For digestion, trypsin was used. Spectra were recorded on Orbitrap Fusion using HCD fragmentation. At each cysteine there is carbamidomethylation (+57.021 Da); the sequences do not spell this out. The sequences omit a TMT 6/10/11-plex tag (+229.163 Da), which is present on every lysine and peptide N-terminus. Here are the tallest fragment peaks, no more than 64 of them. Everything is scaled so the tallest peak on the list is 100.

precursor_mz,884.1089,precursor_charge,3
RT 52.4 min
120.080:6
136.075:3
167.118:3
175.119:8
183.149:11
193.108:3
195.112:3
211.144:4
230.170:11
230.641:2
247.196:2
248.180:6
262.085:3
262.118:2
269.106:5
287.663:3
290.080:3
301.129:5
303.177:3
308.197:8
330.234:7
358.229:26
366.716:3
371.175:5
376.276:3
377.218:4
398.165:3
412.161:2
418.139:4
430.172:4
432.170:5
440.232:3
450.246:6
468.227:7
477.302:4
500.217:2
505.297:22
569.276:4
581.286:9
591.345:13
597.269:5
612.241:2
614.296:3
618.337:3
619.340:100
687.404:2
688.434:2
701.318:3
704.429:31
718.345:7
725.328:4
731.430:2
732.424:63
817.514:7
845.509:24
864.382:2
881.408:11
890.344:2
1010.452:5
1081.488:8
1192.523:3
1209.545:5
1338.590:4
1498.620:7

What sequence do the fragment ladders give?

A neutral mass of 2649.305 Da follows from the precursor at m/z 884.1089 with charge 3+.

y ladder as read from the C-terminus, with water plus a proton (19.018) as the base:
y1 175.119: +156.101 = R
y2 303.177: +128.058 = Q
y3 450.246: +147.069 = F
y4 581.286: +131.040 = M
y5 718.345: +137.059 = H
y6 881.408: +163.063 = Y
y7 1010.452: +129.044 = E
y8 1081.488: +71.036 = A
y9 1209.545: +128.057 = Q
y10 1338.590: +129.045 = E
y11 1498.620: +160.030 = C(+57.02)
Step from the last y ion to MH+: 1151.69 = a gap (residues unknown)

b ladder from the N-terminus, baseline proton = 1.007:
b1 358.229: +357.222 = Q with the terminal +229.16
b2 505.297: +147.068 = F
b3 619.340: +114.043 = N
b4 732.424: +113.084 = L/I
b5 845.509: +113.085 = L/I

From b 845.509, y 1498.620 and the neutral mass: 307.19 = a gap (residues unknown)

From these steps alone: QFNLL(307.19 Da)CEQAEYHMFQR. L stands for leucine or isoleucine, which have the same mass.

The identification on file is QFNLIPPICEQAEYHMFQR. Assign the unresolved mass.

307.19: PPI, 307.190 by calculation
The peptide's calculated mass is 2649.303 Da.

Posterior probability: 99%
What each peak is:
ion	m/z
y1	175.12
y2	303.18
y3	450.25
y4	581.29
y5	718.35
y6	881.41
y7	1010.45
y8	1081.49
y9	1209.55
y10	1338.59
y11	1498.62
b1	358.23
b2	505.30
b3	619.34
b4	732.42
b5	845.51
y5-17	701.32
y6-17	864.38
y9-17	1192.52
a1	330.23
a2	477.30
a3	591.35
a4	704.43
a5	817.51
int. PP-28	167.12
int. IP-28	183.15
int. PP	195.11
int. IP	211.14
int. CE-28	262.09
int. FN	262.12
int. HM	269.11
int. CE	290.08
int. YH	301.13
int. IPP	308.20
int. PIC	371.18
int. EYH-18	412.16
int. CEQ	418.14
int. EYH	430.17
int. YHM	432.17
int. PPIC	468.23
int. PICE	500.22
int. PPICE	597.27
int. PPICEQ	725.33
Imm-F	120.08
Imm-Y	136.08
intact tag	230.17